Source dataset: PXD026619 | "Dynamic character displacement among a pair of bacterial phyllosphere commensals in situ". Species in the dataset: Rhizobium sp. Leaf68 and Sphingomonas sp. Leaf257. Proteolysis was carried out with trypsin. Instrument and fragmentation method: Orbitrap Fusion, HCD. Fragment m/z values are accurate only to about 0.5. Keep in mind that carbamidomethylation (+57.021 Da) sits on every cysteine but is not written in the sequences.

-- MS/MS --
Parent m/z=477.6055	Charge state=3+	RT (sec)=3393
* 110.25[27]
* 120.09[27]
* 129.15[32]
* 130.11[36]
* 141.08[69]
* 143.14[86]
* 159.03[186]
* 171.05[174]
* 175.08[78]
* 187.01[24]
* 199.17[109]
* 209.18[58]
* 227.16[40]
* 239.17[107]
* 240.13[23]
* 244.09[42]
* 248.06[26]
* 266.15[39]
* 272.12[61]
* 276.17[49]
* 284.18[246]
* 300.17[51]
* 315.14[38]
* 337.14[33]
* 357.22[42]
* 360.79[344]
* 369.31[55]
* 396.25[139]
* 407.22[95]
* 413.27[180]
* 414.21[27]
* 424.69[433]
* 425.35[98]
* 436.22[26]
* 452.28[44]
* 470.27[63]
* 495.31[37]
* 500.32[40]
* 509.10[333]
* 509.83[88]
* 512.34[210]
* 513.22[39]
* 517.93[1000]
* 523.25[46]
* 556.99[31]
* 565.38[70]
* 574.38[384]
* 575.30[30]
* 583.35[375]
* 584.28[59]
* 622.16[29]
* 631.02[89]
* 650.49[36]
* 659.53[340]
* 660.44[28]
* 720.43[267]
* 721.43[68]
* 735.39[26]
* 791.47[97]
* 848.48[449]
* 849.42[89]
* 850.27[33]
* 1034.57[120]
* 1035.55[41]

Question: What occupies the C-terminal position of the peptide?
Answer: The residue is arginine (R).

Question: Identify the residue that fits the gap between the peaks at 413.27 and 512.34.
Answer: For a gap of 99.07, the match is valine (V), with residue mass 99.07.

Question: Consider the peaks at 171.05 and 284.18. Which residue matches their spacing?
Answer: Gap: 113.13 | Match: leucine or isoleucine (L/I) | Residue mass: 113.08

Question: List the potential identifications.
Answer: LGLLWGAHAVHTR, 99%

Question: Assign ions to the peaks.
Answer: 175.08 y_1, 276.17 y_2, 413.27 y_3, 512.34 y_4, 720.43 y_6, 360.79 y_6^2, 791.47 y_7, 1034.57 y_9, 517.93 y_9^2, 574.38 y_10^2, 631.02 y_11^2, 659.53 y_12^2, 171.05 b_2, 284.18 b_3, 199.17 b_4^2, 509.83 b_10^2, 495.31 y_4-17, 266.15 b_3-18, 143.14 a_2, 369.31 a_4, 396.25 y_7^2 or y_3-17, 424.69 y_8^2 or b_8^2, 583.35 y_5 or b_5, 848.48 y_8 or b_8, 110.25 imm(H), 159.03 imm(W), 414.21 y_3 M+1, 513.22 y_4 M+1, 721.43 y_6 M+1, 1035.55 y_9 M+1

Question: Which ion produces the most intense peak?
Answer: m/z 517.93: y_9^2, the last 9 residues (WGAHAVHTR), charge 2+.

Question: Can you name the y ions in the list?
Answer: y1, y2, y3, y4, y6, y7, y9, y10, y11 and y12.